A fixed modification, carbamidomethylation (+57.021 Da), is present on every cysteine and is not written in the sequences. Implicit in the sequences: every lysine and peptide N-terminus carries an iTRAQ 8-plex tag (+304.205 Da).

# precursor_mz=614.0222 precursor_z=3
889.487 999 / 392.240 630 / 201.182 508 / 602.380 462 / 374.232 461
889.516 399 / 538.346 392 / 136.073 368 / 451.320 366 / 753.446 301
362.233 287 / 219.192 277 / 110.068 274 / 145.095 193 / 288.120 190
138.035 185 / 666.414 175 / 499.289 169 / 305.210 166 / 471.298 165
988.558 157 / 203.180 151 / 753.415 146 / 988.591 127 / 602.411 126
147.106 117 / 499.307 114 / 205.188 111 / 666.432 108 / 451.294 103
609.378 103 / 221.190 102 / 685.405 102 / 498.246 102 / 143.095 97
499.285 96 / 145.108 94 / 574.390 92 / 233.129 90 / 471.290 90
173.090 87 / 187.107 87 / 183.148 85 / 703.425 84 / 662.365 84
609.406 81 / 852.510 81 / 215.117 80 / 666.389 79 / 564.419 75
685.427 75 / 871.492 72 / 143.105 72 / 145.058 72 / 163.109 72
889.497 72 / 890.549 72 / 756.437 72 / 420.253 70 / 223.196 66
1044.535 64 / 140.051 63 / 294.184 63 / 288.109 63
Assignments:
451.320	y1 +K
538.346	y2 +S
609.378	y3 +A
666.414	y4 +G
753.446	y5 +S
852.510	y6 +V
392.240	b1 +S
602.380	b3 +PI
703.425	b4 +T
889.497	b6 +AD
988.558	b7 +V
471.290	b2-H2O
685.427	b4-H2O
871.492	b6-H2O
574.390	a3
288.120	internal TAD
305.210	whole tag
Sequence: SPITADVVSGASK (0.99)
Formula: C66[13C]14H138N20[15N]2O26 | Error: -6.3 ppm | Matched intensity: 32% | Bond coverage: 10 of 12 | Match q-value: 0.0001 | Order taken from the database: P2-I3, A5-D6

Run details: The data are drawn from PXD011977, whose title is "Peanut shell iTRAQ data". Taxonomy: Arachis hypogaea. Sample conditions: run type: fraction series; material: shell; extract: high-pH reversed-phase peptide fraction; itraq channels: mixed treatment conditions. Proteolysis: trypsin. The instrument in this experiment was TripleTOF 5600.